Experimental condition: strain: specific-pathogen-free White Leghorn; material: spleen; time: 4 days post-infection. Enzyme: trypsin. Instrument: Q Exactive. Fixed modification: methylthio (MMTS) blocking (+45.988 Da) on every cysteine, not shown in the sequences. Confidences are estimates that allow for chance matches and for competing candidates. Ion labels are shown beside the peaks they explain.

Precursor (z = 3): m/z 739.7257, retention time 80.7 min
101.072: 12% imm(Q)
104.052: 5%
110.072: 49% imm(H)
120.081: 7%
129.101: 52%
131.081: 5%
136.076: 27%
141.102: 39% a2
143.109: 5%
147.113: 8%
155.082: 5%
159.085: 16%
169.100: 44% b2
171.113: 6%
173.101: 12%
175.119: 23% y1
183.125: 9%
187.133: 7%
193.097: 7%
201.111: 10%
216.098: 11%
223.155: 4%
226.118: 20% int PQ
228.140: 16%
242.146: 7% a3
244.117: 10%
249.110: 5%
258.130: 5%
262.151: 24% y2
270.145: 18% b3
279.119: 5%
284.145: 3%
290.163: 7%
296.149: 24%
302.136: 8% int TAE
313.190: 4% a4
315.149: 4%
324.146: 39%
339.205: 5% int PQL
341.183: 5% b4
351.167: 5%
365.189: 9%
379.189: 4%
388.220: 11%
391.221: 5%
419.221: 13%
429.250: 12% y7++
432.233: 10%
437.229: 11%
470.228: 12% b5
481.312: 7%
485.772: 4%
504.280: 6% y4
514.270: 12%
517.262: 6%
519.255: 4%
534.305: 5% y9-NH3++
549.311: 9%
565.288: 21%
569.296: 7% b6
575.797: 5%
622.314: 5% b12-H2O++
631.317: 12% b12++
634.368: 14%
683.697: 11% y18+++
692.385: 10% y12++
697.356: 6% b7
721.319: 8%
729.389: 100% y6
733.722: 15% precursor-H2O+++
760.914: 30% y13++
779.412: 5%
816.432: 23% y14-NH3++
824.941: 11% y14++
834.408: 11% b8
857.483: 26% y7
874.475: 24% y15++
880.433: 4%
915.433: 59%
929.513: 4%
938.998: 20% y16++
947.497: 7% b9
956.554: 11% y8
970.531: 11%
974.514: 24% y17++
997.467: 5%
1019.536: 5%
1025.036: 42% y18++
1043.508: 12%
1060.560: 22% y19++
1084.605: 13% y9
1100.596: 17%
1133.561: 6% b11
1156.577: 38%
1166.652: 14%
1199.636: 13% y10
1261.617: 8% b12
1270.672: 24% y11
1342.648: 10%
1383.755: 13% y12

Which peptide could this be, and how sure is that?
PATAEVQHLADQVKPQLESR, probability 99%